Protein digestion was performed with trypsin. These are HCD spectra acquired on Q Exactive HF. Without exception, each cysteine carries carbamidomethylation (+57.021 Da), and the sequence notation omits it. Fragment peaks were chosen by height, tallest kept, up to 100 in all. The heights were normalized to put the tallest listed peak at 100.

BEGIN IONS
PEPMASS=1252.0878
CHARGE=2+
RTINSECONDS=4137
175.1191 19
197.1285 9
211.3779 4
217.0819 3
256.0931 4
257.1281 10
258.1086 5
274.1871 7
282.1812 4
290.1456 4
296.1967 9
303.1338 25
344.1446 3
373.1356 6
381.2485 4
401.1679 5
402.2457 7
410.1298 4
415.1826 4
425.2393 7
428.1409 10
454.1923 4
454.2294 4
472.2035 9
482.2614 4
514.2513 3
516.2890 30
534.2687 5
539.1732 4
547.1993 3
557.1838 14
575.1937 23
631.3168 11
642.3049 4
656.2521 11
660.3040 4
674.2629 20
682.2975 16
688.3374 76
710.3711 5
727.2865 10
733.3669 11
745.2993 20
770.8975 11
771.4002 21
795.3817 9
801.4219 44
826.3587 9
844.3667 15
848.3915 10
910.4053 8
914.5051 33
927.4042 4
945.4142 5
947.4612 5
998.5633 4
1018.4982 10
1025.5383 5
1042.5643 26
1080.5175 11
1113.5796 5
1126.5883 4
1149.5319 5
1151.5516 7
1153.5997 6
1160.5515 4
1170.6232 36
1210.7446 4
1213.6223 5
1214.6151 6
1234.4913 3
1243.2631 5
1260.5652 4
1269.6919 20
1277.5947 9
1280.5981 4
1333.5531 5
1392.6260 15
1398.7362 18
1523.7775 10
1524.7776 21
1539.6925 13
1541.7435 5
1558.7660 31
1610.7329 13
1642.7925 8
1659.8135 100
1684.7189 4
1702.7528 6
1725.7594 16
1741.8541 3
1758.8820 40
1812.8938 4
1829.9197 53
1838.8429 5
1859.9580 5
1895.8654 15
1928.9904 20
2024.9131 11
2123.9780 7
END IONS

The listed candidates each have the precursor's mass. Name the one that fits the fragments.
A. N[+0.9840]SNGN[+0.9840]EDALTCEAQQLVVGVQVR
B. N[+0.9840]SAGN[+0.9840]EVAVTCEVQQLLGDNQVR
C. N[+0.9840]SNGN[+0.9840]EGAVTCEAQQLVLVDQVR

Candidate B: N[+0.9840]SAGN[+0.9840]EVAVTCEVQQLLGDNQVR. Compare the matched b and y ions: 3 for A, 25 for B and 3 for C.

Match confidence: secure, 98%
Explained peaks:
175.1191 → y1+
274.1871 → y2+
402.2457 → y3+
516.2890 → y4+
631.3168 → y5+
688.3374 → y6+
801.4219 → y7+
914.5051 → y8+
1042.5643 → y9+
1170.6232 → y10+
1269.6919 → y11+
1398.7362 → y12+
1558.7660 → y13+
1659.8135 → y14+
1758.8820 → y15+
1829.9197 → y16+
1928.9904 → y17+
575.1937 → b6+
674.2629 → b7+
745.2993 → b8+
844.3667 → b9+
945.4142 → b10+
1234.4913 → b12+
1333.5531 → b13+
1702.7528 → b16+
1025.5383 → y9-NH3+
1153.5997 → y10-NH3+
1541.7435 → y13-NH3+
1642.7925 → y14-NH3+
1741.8541 → y15-NH3+
1812.8938 → y16-NH3+
256.0931 → b3-H2O+
428.1409 → b5-H2O+
557.1838 → b6-H2O+
656.2521 → b7-H2O+
727.2865 → b8-H2O+
826.3587 → b9-H2O+
927.4042 → b10-H2O+
547.1993 → a6+
344.1446 → int(N[+0.9840]EV)
373.1356 → int(AGN[+0.9840]E)
401.1679 → int(GN[+0.9840]EV)
415.1826 → int(N[+0.9840]EVA)